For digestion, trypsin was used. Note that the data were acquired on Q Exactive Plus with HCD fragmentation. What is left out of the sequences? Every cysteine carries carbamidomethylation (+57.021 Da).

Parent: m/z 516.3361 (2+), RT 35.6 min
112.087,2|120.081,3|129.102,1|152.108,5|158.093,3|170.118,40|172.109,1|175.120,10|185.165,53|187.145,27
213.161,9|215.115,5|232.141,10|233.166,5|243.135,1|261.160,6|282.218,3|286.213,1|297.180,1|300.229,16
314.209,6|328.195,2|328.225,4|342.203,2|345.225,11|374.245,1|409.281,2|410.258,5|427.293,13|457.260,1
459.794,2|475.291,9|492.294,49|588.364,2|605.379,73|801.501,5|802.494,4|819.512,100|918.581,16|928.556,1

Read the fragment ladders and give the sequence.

From precursor m/z 516.3361 and charge 2+, the neutral mass comes to 1030.658 Da.

Reading from the C-terminal end, the y series starts at water plus a proton (19.018):
y1 175.120: +156.102 = R
y2 232.141: +57.021 = G
y3 345.225: +113.084 = L/I
y4 492.294: +147.069 = F
y5 605.379: +113.085 = L/I
y 819.512: +214.133 = a gap, perhaps L/I + T
y 918.581: +99.069 = V
How far from the last y ion to MH+? 113.08 = L/I

The b ladder begins at 1.007 (a proton) and is read from the N-terminus:
b2 213.161: +212.154 = a gap, perhaps L/I + V
b 427.293: +214.132 = a gap, perhaps L/I + T

What the steps support is LV[gap 214.132]LFLGR; they leave the rest open. L stands for leucine or isoleucine, which have the same mass.

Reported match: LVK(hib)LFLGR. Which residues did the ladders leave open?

K(hib) accounts for the 214.132 gap (calc. 214.132).
Total: 1030.654 Da calculated, 1030.658 Da from the precursor.

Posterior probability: 90%
Interpreted peaks:
112.087	imm. R-NH3
120.081	imm. F
158.093	y1-NH3
175.120	y1
185.165	a2
213.161	b2
215.115	y2-NH3
232.141	y2
233.166	internal-LF-CO
261.160	internal-LF
286.213	internal-VK(hib)-CO
300.229	internal-K(hib)L-CO
314.209	internal-VK(hib)
328.225	internal-K(hib)L
345.225	y3
374.245	internal-LFL
409.281	b3-H2O
410.258	y6^2
427.293	b3
459.794	y7^2
475.291	internal-K(hib)LF
492.294	y4
605.379	y5
819.512	y6
918.581	y7